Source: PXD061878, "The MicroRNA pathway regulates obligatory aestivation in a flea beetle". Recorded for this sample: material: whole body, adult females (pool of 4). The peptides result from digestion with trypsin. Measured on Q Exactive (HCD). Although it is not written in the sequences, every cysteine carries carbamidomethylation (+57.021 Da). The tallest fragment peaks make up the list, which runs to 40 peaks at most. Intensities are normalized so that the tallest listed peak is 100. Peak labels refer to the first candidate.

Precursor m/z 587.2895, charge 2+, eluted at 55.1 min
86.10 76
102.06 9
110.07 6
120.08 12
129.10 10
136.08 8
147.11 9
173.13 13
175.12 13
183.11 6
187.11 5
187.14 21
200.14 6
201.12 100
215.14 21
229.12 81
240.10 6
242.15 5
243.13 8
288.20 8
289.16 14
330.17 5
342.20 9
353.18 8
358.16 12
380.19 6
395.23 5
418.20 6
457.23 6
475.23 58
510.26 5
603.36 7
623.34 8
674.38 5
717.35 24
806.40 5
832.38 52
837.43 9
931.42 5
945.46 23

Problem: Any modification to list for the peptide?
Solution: Yes, this peptide has deamidation on Q5.

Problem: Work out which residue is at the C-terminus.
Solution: It is arginine (R).

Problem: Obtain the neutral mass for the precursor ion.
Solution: 1172.564 Da; that is (m/z − 1.00728) times 2.

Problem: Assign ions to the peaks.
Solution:
imm. L/I: 86.10
imm. E: 102.06
y1: 175.12
a2: 201.12
int Q(+0.98)I-CO: 215.14
b2: 229.12
int Q(+0.98)I: 243.13
y3: 289.16
b3: 342.20
int LDQ(+0.98): 358.16
y4: 418.20
b4: 457.23
y5: 475.23
y7: 717.35
y8: 832.38
y9: 945.46

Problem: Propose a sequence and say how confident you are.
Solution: DLLDQ(+0.98)IGEGGR
P(correct): 95%
Not ruled out: -